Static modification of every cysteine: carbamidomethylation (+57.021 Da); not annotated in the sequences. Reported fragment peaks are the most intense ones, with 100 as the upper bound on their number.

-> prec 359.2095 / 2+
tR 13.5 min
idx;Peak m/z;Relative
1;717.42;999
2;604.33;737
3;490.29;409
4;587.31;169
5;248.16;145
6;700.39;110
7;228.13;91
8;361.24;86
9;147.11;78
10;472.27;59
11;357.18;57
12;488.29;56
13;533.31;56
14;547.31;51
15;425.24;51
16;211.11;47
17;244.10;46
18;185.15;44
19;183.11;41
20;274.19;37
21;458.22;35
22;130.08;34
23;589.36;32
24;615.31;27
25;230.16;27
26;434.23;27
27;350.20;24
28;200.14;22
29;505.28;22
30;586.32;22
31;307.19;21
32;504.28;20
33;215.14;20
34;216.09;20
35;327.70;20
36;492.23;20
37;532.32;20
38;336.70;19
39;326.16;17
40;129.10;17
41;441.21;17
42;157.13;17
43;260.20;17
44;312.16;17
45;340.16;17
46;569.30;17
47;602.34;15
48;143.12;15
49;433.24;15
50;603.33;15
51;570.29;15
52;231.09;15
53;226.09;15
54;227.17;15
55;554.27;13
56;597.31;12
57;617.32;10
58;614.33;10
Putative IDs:
- AVGETLK, probability 95%
Mods: none; Precursor mass error: -3.4 ppm; Explained intensity: 24%; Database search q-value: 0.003
Peaks accounted for: y1-NH3+ = 130.08; a2+ = 143.12; y1+ = 147.11; a3+ = 200.14; b3+ = 228.13; y2+ = 260.20; precursor-H2O++ = 350.20; b4+ = 357.18; y3+ = 361.24; b5+ = 458.22; y4-H2O+ = 472.27; y4+ = 490.29; y5+ = 547.31

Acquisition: enzyme=trypsin.